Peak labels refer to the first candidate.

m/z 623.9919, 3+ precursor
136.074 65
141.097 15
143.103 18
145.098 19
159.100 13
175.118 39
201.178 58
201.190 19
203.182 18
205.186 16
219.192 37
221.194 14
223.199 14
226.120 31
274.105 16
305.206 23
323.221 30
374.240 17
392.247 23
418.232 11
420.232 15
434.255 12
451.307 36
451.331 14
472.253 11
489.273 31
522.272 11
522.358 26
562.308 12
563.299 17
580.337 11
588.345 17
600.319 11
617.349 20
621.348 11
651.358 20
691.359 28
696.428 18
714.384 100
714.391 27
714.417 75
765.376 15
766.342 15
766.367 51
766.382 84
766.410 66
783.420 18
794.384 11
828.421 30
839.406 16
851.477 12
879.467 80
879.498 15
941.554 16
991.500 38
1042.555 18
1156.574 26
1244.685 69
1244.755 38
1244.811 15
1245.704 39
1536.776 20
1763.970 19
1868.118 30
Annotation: 175.118 is y1 +R, 489.273 is y5, 714.391 is y7 +PQ, 828.421 is y8 +N, 991.500 is y9 +Y, 392.247 is b1 +[iTRAQ8plex]-S, 651.358 is b4 +TSA, 766.382 is b5 +D, 879.467 is b6 +I, 1042.555 is b7 +Y, 1156.574 is b8 +N, 472.253 is y5-NH3, 600.319 is y6-NH3, 562.308 is b3-H2O, 851.477 is a6, 274.105 is SAD internal, 136.074 is immonium Y
What it could be:
#1 [iTRAQ8plex]-STSADIYNPQAGSVR (99%)
Precursor error: +0.2 ppm
Matched intensity: 31%
Cleavages seen: 8 of 14
Stretches of unproven order: T2-A4, P9-Q10, A11-V14

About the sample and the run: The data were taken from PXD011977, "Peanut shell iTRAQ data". organism=Arachis hypogaea. Peptides were generated by digestion with trypsin. The mass spectrometer used for acquisition was TripleTOF 5600.